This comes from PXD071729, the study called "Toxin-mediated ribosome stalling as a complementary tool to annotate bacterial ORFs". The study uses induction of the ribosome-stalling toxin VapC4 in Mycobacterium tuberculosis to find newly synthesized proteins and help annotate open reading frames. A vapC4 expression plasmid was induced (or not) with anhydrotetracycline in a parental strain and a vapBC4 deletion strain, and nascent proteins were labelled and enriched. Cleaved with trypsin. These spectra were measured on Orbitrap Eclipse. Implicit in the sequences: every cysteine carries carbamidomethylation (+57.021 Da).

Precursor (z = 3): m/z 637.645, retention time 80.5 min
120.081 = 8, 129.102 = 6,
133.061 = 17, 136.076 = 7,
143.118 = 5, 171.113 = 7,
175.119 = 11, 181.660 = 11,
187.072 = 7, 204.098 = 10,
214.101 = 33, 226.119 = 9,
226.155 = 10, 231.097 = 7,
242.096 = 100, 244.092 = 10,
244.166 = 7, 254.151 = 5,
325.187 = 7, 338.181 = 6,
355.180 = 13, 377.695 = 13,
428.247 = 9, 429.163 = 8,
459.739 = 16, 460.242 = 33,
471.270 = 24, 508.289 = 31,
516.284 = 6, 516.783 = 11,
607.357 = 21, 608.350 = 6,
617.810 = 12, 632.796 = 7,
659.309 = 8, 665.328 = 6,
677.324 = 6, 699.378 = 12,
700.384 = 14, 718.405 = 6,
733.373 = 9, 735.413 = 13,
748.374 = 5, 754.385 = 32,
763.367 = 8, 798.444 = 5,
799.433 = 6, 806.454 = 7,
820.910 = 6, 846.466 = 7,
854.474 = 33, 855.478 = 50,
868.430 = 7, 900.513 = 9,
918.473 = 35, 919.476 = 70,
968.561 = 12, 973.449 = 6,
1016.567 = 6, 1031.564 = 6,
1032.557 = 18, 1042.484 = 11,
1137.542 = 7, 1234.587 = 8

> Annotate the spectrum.
175.119	y1 +R
338.181	y2 +Y
508.289	y4 +AV
607.357	y5 +V
735.413	y6 +Q
806.454	y7 +A
1137.542	y10 +SED
1234.587	y11 +P
617.810	y11 2+
231.097	b2 +TE
677.324	b6
659.309	b6-H2O
136.076	imm. Y

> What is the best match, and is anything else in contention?
TETLTMPSEDAQVAVYR
Probability correct: 99%

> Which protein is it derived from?
Probable multifunctional mycocerosic acid synthase membrane-associated Mas (mas, I6Y231), residues 277 to 293.